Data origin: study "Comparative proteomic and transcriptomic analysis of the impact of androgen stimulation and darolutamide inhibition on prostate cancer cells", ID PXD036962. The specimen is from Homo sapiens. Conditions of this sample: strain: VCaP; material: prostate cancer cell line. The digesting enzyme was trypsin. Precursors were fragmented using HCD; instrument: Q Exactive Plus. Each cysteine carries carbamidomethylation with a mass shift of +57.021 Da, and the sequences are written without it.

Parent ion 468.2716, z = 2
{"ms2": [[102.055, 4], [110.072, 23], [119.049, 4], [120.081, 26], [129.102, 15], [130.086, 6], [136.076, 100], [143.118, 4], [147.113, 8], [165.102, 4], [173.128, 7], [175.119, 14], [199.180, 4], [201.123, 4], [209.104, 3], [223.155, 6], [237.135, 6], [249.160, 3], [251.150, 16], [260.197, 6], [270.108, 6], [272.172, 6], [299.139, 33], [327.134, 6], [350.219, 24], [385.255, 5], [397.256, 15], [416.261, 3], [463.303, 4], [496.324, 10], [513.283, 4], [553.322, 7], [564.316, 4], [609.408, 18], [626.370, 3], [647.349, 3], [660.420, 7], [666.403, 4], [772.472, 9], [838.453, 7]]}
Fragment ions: {"y1+ +K": 147.113, "y2+ +L": 260.197, "y3+ +H": 397.256, "y4+ +V": 496.324, "y5+ +I": 609.408, "y6+ +Y": 772.472, "b2+ +YY": 327.134, "y1-H2O+": 129.102, "y1-NH3+": 130.086, "a2+": 299.139, "int HL-CO": 223.155, "int VH": 237.135, "int HL": 251.150, "int IVH": 350.219, "int IVHL": 463.303, "int YIVH": 513.283, "Imm-H": 110.072, "Imm-Y": 136.076}
Likeliest peptide: YYIVHLK
Reliability: firm, 99%
PTMs: none | Elemental formula: C47H70N10O10 | Precursor error: +1.1 ppm | Bond coverage: 6 of 6